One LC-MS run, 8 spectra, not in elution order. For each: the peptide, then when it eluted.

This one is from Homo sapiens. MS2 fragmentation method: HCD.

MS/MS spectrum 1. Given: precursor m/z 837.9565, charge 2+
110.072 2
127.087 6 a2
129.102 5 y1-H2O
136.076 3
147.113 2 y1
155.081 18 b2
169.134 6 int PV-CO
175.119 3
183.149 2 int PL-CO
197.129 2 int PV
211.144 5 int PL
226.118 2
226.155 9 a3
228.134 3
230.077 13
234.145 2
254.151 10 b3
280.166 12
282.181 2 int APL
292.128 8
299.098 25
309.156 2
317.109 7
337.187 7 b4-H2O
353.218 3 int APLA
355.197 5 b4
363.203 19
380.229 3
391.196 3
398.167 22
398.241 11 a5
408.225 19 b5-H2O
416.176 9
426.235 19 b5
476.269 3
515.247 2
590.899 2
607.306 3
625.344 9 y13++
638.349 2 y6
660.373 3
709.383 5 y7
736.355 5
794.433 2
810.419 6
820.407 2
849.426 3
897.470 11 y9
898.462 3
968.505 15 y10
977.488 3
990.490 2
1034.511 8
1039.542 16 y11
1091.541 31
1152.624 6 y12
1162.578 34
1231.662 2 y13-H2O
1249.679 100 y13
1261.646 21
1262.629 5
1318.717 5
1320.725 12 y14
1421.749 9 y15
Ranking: {"GPVTAPLAASTASFSAVK": 0.99}
Elution time: 45.0 minutes

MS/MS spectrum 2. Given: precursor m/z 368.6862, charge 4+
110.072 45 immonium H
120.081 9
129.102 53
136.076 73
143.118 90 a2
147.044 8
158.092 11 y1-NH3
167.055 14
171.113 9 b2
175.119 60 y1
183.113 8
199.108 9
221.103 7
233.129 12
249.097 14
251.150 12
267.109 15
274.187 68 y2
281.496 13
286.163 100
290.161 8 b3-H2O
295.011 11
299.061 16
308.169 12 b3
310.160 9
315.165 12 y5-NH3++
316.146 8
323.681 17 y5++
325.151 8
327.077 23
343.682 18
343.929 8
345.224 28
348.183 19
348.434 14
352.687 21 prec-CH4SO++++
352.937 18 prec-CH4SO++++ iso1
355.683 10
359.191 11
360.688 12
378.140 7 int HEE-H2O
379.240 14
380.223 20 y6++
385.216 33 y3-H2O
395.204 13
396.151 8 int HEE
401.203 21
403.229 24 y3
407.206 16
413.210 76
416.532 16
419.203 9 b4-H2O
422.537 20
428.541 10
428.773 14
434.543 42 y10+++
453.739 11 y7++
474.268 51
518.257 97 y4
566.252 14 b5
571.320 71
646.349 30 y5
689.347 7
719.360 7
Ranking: {"GIHEEM[Oxidation]LKDEVR": 0.99}
Elution time: 30.5 minutes

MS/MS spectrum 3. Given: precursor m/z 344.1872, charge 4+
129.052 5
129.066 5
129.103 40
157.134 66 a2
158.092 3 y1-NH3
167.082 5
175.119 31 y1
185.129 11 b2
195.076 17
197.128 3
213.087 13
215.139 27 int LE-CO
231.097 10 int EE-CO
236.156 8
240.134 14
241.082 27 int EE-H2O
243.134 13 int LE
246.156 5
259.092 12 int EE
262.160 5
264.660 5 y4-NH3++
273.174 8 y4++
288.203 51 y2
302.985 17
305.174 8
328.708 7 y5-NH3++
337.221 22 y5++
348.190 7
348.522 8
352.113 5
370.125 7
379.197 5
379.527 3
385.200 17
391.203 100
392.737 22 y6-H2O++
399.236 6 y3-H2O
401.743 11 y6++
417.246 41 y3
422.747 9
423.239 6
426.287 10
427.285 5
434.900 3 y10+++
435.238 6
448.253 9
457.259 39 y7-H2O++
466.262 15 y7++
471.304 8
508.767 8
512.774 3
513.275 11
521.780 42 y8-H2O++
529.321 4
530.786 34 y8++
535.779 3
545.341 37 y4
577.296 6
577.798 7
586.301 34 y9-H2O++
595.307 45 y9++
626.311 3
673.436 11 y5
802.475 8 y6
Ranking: {"ALEEEEKKELR": 0.99}
Elution time: 27.8 minutes

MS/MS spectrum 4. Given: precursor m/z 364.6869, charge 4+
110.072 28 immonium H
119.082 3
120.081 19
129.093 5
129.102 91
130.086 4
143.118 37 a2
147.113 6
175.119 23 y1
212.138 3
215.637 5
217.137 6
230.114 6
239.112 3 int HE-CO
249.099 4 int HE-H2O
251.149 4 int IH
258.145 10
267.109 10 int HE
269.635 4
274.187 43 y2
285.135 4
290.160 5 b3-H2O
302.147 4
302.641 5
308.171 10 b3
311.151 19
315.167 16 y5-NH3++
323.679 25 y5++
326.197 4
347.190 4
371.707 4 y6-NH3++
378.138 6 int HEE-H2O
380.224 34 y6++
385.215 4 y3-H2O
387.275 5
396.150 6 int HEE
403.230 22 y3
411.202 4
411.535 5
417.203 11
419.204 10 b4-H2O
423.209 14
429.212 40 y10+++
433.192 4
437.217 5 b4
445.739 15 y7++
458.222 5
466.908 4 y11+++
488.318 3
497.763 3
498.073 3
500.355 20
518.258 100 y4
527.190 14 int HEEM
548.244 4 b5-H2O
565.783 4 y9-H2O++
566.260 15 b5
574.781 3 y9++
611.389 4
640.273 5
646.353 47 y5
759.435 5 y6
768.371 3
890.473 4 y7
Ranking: {"GIHEEMLKDEVR": 0.99}
Elution time: 33.8 minutes

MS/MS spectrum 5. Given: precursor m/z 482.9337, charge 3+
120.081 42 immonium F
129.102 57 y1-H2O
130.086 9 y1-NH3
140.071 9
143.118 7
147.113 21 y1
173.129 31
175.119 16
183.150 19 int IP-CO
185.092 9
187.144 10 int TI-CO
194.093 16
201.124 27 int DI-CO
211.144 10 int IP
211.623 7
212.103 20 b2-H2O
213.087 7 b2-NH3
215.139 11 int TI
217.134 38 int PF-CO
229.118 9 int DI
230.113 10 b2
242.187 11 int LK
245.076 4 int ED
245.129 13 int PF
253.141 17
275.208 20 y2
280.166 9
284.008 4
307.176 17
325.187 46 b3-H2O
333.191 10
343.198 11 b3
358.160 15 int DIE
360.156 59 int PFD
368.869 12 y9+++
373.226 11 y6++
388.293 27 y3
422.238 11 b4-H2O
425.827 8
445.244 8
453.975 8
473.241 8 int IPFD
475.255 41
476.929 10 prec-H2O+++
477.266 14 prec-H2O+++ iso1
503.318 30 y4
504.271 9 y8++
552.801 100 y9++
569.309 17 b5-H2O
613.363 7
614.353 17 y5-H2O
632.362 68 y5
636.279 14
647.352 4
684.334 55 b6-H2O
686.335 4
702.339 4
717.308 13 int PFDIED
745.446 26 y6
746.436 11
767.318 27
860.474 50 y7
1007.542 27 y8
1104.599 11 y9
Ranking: {"QTIPFDIEDLKK": 0.99}
Elution time: 46.3 minutes

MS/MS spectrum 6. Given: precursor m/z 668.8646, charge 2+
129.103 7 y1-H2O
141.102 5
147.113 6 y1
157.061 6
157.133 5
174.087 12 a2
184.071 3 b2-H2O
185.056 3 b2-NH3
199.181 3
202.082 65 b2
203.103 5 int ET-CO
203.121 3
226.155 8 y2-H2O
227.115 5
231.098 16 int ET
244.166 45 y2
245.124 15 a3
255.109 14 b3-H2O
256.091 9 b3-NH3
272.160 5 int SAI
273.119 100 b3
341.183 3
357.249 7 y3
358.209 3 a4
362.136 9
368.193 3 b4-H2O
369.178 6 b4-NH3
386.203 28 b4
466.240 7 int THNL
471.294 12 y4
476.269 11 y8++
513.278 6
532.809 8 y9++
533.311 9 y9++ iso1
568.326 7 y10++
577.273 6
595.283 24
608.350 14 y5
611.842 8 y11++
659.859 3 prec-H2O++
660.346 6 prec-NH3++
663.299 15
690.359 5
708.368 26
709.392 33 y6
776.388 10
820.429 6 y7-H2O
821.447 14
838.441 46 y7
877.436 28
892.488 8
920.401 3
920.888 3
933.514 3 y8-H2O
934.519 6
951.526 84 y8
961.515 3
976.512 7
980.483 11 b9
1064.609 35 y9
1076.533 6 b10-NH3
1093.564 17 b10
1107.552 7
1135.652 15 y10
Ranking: {"NSAILETHNLPK": 0.99}
Elution time: 35.5 minutes

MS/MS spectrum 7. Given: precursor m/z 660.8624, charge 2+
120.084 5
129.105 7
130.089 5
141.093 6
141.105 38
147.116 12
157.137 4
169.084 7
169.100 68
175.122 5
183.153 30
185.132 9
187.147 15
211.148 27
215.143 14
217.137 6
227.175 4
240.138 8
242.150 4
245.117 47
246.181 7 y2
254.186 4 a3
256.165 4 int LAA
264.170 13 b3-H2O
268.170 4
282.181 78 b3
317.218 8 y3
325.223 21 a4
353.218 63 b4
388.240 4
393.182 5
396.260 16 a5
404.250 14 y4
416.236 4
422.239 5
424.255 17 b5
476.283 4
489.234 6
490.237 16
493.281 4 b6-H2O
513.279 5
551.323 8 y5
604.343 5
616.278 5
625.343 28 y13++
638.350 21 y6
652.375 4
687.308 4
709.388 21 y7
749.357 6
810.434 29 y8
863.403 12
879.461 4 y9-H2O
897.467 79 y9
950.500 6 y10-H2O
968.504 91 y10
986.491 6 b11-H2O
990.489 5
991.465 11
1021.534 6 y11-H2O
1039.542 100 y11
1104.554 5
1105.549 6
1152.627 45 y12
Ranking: {"APLAASTASFSAVK": 0.99}
Elution time: 39.4 minutes

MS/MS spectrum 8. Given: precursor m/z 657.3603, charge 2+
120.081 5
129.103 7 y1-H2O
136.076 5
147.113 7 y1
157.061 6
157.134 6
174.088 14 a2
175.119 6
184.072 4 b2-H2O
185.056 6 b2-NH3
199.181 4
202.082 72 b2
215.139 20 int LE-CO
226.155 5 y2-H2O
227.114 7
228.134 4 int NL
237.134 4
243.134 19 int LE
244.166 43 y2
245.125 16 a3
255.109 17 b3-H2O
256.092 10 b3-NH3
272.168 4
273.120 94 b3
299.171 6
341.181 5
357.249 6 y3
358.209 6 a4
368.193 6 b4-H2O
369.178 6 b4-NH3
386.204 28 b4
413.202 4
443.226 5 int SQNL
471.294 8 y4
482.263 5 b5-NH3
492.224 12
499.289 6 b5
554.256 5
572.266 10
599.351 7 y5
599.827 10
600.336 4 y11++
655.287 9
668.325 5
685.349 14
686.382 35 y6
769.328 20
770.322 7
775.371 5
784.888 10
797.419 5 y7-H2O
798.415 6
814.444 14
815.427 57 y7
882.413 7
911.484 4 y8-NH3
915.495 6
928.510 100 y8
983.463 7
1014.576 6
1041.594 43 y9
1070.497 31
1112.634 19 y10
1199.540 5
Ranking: {"NSAILESQNLPK": 0.99}
Elution time: 37.9 minutes